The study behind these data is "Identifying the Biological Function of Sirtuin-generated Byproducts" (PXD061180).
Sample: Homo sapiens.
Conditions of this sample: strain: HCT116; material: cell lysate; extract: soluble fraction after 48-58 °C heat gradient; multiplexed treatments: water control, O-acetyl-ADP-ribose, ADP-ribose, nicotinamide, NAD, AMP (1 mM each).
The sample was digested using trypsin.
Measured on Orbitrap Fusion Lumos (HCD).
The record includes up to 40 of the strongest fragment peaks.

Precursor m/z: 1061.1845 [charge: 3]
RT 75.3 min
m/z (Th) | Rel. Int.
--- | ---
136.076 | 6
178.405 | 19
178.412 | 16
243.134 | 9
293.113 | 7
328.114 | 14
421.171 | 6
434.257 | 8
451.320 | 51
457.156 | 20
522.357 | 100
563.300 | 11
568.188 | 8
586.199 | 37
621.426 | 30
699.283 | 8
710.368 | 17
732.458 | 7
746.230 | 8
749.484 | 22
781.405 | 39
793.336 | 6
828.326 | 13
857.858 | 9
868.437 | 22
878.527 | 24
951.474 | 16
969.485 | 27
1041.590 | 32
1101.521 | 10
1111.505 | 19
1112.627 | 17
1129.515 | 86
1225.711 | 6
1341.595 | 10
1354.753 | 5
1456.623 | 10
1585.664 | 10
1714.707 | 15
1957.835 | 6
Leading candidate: [TMTpro]-EEFASTC[Carbamidomethyl]PDDEEIELAYEQVAK[TMTpro], probability 0.99
PTMs: a TMTpro tag on the N-terminus, carbamidomethylation on C7 and a TMTpro tag on K22; Molecular formula: C126[13C]14H215N27[15N]4O50S; Error: +0.3 ppm; Bonds covered: 20 of 21; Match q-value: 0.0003; Source protein: Chloride intracellular channel protein 1 (CLIC1, O00299); Residues: 217-238; Protein's organism: Homo sapiens; Precursor neutral mass: 3180.532 Da
Annotated peaks:
mz,ion
136.08,Y immonium
243.13,EI internal
293.11,YE internal
328.11,PDD internal
421.17,YEQ internal
434.26,b(1)
451.32,y(1)
457.16,PDDE internal
522.36,y(2)
563.30,b(2)
586.20,PDDEE internal
621.43,y(3)
699.28,PDDEEI internal
710.37,b(3)
732.46,y(4)-NH3
749.48,y(4)
781.41,b(4)
868.44,b(5)
878.53,y(5)
951.47,b(6)-H2O
969.49,b(6)
1041.59,y(6)
1101.52,a(7)
1111.51,b(7)-H2O
1112.63,y(7)
1129.52,b(7)
1225.71,y(8)
1341.60,b(9)
1354.75,y(9)
1456.62,b(10)
1585.66,b(11)
1714.71,b(12)